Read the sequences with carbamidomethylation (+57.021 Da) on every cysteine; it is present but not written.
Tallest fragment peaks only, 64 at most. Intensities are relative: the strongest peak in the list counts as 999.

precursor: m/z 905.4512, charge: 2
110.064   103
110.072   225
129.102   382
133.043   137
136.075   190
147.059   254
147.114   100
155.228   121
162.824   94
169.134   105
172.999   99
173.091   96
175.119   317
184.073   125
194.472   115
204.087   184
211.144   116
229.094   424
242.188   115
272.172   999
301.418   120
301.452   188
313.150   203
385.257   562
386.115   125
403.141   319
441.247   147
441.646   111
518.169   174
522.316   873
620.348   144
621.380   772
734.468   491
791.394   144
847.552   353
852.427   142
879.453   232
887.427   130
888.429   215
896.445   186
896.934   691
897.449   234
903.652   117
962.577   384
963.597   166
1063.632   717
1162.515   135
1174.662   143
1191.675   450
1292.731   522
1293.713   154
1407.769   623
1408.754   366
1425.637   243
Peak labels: no assignments
Proposed sequence: not identified
Neutral mass: 1808.888 Da

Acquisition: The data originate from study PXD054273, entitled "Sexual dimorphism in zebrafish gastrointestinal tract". Organism(s): Danio rerio. The peptides come from proteins digested with trypsin. For these measurements the instrument was Q Exactive HF and fragmentation was done by HCD.